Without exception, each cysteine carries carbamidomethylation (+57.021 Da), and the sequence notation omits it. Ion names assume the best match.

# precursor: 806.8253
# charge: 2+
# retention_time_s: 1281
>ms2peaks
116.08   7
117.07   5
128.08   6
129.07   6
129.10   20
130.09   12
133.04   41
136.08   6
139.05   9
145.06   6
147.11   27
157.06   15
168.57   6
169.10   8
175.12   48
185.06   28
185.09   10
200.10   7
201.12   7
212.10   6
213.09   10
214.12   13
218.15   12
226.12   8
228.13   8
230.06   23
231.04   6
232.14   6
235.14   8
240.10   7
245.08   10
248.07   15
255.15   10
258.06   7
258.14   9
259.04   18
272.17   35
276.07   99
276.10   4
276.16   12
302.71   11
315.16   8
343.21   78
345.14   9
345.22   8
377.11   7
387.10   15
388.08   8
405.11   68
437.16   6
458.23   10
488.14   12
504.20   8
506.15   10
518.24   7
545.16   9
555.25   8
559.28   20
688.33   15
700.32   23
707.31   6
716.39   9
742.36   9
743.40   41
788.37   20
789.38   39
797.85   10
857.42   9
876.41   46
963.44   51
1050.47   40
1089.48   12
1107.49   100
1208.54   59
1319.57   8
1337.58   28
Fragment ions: y11 1107.49; b2 276.07; y3 343.21; b3 405.11; y12 1208.54; y9 963.44; y1 175.12; y8 876.41; a1 133.04; y10 1050.47; y7 789.38; y2 272.17; y13 1337.58; y5 559.28; y6 688.33; a2 248.07; b3-H2O 387.10; b4-H2O 488.14; y11-H2O 1089.48; y4 458.23; b4 506.15; int. DE 245.08; y2-NH3 255.15; b5-H2O 545.16; int. AP 169.10; y13-H2O 1319.57; b2-H2O 258.06; int. GS 145.06; int. GS-CO 117.07
Peptide candidates:
- CDETGSSSTETDAPR (99%)
Modifications: only the fixed ones
Monoisotopic mass: 1611.6319 Da
Matched intensity: 63%
Bonds covered: 13 of 14
From protein: Myelin regulatory factor homolog 2 (myrf-2, D9PTN5)
Location: 930-944
Species: Caenorhabditis elegans
Stretches of unproven order: C1-D2

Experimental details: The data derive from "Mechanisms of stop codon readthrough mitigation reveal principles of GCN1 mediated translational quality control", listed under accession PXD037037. Species listed for the study: Caenorhabditis elegans and Homo sapiens. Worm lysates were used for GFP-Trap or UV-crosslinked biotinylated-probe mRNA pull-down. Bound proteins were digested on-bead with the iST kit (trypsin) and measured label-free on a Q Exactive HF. Proteolysis: trypsin. Spectra were acquired by HCD fragmentation; the instrument was Q Exactive HF.